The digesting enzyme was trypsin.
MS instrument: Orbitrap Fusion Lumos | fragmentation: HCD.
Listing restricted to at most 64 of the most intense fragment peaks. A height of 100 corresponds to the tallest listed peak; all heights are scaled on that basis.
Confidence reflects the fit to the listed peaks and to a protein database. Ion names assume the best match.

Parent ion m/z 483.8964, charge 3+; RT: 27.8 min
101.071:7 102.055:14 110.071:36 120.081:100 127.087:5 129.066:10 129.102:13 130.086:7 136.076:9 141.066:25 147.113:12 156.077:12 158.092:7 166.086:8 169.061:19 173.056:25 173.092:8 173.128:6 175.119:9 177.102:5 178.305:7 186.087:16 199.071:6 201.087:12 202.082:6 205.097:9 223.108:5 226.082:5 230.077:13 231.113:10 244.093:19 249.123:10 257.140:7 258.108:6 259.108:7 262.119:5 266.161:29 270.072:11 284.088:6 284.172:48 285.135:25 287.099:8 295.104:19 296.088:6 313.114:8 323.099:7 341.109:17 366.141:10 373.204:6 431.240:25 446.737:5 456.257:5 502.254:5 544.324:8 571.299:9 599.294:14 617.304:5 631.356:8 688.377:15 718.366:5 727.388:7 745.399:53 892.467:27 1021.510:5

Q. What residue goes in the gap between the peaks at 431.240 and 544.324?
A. That is a gap of 113.084, so it matches leucine or isoleucine (L/I) (residue mass 113.084).

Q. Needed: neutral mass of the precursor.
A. Evaluating 3 × (m/z − 1.00728) gives 1448.667 Da.

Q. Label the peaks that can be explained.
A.
ion	m/z
y1	147.113
y2	284.172
y3	431.240
y4	544.324
y5	631.356
y6	688.377
y7	745.399
y7 2+	373.204
y8	892.467
y8 2+	446.737
y9	1021.510
b2	186.087
y1-H2O	129.102
y1-NH3	130.086
y2-H2O	266.161
y7-H2O	727.388
y9-H2O 2+	502.254
b2-NH3	169.061
b3-NH3	284.088
b4-NH3	341.109
a2	158.092
int GA-CO	101.071
int GA	129.066
int DG	173.056
int AE-CO	173.092
int FG-CO	177.102
int AE	201.087
int GGS	202.082
int FG	205.097
int ND	230.077
int DGA	244.093
int FH-CO	257.140
int GAE	258.108
int FGG	262.119
int FH	285.135
int NDG	287.099
immonium E	102.055
immonium H	110.071
immonium F	120.081

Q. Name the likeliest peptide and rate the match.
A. ANDGAEFGGSLFHK (very strong)